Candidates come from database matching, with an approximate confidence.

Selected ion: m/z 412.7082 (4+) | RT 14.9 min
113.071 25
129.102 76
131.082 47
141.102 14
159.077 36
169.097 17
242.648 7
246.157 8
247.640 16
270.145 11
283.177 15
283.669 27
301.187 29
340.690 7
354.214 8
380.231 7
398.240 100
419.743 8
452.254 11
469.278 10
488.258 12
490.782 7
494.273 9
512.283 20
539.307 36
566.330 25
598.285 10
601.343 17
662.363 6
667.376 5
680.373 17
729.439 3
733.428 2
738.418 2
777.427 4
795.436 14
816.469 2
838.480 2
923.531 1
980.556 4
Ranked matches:
1. KGPAEDM(+15.99)SSKLNQAR | near certain
Modified residues: oxidation on M7
Molecular formula: C66H114N22O25S
Calculated mass: 1646.8046 Da
Precursor mass error: -0.6 ppm
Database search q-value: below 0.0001
Source protein: Cytoskeleton-associated protein 5 (CKAP5, Q14008)
Measured neutral mass: 1646.804 Da
Order not shown by the fragments: K1-P3, E5-D6, N12-Q13, A14-R15
Annotation: 169.097 b2-NH3+, 246.157 y2+, 283.177 b3+, 354.214 b4+, 452.254 y8++, 488.258 y4+, 598.285 b6+, 601.343 y5+, 729.439 y6+, 816.469 y7+

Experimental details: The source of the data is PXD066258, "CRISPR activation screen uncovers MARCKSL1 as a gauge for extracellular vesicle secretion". This sample is of Homo sapiens origin. Enzymatic digestion was performed using trypsin. Fragmented using HCD.